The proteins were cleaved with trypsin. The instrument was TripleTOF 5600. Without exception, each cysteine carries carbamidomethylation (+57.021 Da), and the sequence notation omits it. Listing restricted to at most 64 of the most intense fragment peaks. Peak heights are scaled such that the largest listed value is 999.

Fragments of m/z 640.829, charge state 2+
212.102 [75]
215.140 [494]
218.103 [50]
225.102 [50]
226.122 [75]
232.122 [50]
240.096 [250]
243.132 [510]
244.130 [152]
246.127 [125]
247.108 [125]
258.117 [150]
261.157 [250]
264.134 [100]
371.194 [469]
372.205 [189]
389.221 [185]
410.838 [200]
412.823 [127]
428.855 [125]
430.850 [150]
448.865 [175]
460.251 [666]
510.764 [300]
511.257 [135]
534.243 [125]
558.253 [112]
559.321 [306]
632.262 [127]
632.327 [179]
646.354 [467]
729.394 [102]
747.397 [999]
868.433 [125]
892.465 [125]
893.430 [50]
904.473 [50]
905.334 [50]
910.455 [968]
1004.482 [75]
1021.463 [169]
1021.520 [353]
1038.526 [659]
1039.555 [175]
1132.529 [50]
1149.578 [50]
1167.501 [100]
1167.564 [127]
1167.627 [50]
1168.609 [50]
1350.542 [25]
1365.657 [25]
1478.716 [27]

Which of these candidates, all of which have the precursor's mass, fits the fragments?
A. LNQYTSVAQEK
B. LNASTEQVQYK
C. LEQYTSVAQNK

(C)

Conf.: almost certain, 99%
What each peak is: 215.140 = a2+; 243.132 = b2+; 244.130 = y2-NH3+; 261.157 = y2+; 371.194 = b3+; 389.221 = y3+; 460.251 = y4+; 510.764 = y9-H2O++; 511.257 = y9-NH3++; 559.321 = y5+; 632.327 = precursor-NH3++; 646.354 = y6+; 729.394 = y7-H2O+; 747.397 = y7+; 892.465 = y8-H2O+; 893.430 = y8-NH3+; 910.455 = y8+; 1038.526 = y9+; 1167.564 = y10+